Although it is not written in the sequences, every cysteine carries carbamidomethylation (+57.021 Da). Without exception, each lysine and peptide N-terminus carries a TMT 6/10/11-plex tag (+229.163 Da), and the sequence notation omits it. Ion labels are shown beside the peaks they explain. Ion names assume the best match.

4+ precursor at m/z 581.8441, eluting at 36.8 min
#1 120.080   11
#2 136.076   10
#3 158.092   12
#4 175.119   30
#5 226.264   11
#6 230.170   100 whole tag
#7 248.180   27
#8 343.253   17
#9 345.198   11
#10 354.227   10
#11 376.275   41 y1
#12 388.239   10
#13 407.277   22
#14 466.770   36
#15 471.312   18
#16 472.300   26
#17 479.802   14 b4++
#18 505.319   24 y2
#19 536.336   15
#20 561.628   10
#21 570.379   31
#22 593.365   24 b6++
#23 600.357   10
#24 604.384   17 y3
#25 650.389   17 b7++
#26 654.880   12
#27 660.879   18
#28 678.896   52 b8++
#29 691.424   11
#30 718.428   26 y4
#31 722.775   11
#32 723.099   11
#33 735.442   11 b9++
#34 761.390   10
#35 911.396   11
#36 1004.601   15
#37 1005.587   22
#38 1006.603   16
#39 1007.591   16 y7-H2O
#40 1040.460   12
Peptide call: KIEEINNGLHNVEK
Match confidence: 0.99
Elemental formula: C94[13C]12H177N24[15N]3O30
Calculated monoisotopic mass: 2323.3468 Da
Precursor mass error: +0.2 ppm
Matched intensity: 42%
Bonds covered: 9 of 13
Taxon: Homo sapiens
Order taken from the database: K1-E4, I5-N6

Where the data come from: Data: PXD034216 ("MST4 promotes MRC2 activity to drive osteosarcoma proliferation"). Sample: Homo sapiens. The study examines how the kinase MST4 drives osteosarcoma cell proliferation. SaOS-2 osteosarcoma cells overexpressing MST4 were compared with empty-vector control cells (three dish replicates each) by TMT-labelled quantitative proteomics, with follow-up PRM validation and siRNA knockdown of candidate proteins. Sample conditions: strain: SaOS-2; material: osteosarcoma cells; tmt mix: MST4 overexpression and empty vector control, three replicates each. The digesting enzyme was trypsin. Instrument used: Orbitrap Fusion. Fragmentation used: HCD.